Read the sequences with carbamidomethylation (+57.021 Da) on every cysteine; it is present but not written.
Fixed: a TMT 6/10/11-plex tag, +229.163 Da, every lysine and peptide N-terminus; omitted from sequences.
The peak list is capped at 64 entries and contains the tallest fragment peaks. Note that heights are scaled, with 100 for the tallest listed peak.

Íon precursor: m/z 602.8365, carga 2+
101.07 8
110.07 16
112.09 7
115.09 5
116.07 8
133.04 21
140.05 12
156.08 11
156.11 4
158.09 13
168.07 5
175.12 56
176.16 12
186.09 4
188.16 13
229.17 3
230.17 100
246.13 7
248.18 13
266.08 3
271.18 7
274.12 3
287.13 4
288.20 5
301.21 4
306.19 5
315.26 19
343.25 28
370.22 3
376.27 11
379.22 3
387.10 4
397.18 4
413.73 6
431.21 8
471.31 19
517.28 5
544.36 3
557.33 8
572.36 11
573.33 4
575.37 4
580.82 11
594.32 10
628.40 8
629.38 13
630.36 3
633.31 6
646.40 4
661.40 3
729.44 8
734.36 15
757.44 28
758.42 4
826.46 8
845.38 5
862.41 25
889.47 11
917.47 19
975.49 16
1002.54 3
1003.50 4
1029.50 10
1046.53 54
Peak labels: 175.12 (y1+), 288.20 (y2+), 633.31 (y5+), 734.36 (y6+), 862.41 (y7+), 343.25 (b1+), 471.31 (b2+), 572.36 (b3+), 629.38 (b4+), 757.44 (b5+), 917.47 (b6+), 158.09 (y1-NH3+), 271.18 (y2-NH3+), 431.21 (y3-NH3+), 845.38 (y7-NH3+), 315.26 (a1+), 544.36 (a3+), 729.44 (a5+), 889.47 (a6+), 594.32 (precursor-NH3++), 287.13 (QTG internal), 101.07 (imm Q), 112.09 (imm R-NH3), 133.04 (imm C(cam)), 230.17 (cleaved tag)
Best hit: LQTGQCLR (confidence 99%)
Chemical formula: C47[13C]4H90N15[15N]O15S
Mass error: -1.0 ppm
Share of listed intensity explained: 59%

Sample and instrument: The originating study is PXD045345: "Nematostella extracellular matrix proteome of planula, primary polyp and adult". Sample: Nematostella vectensis. Experimental condition: material: decellularized mesoglea (extracellular matrix). Digestion was done with trypsin. Spectra from Q Exactive.